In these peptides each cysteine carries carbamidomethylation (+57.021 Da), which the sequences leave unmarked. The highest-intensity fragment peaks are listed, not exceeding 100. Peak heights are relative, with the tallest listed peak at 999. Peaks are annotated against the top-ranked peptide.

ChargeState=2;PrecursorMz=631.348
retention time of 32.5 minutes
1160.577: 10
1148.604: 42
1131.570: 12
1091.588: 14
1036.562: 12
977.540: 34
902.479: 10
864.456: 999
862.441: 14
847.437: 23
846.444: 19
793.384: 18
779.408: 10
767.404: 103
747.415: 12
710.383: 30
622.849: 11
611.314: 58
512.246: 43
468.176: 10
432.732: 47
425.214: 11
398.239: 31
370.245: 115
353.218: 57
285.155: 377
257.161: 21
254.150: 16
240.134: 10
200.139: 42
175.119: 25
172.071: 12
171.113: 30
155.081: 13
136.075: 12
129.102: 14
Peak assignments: 175.12 (y_1 +R), 425.21 (y_3 +YS), 512.25 (y_4 +S), 611.31 (y_5 +V), 710.38 (y_6 +V), 767.40 (y_7 +G), 864.46 (y_8 +P), 432.73 (y_8++), 977.54 (y_9 +L), 1091.59 (y_10 +N), 1148.60 (y_11 +G), 171.11 (b_2 +IG), 285.16 (b_3 +N), 398.24 (b_4 +L), 846.44 (y_8-H2O), 847.44 (y_8-NH3), 1131.57 (y_11-NH3), 257.16 (a_3), 370.25 (a_4), 155.08 (PG internal), 172.07 (GN internal), 254.15 (PGV internal), 353.22 (PGVV internal), 136.08 (imm Y)
Sequence: IGNLPGVVSYSR - 0.99
Molecular formula: C56H92N16O17
Share of listed intensity explained: 93%
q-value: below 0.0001
Observed mass: 1260.681 Da
Residues the ladder does not order: Y10-S11

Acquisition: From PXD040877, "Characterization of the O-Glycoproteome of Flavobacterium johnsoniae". Biological source: Flavobacterium johnsoniae UW101. Experimental condition: strain: UW101; extract: SDS-PAGE gel bands, trypsin digest. The peptides come from proteins digested with trypsin. The instrument in this experiment was Orbitrap Fusion Lumos.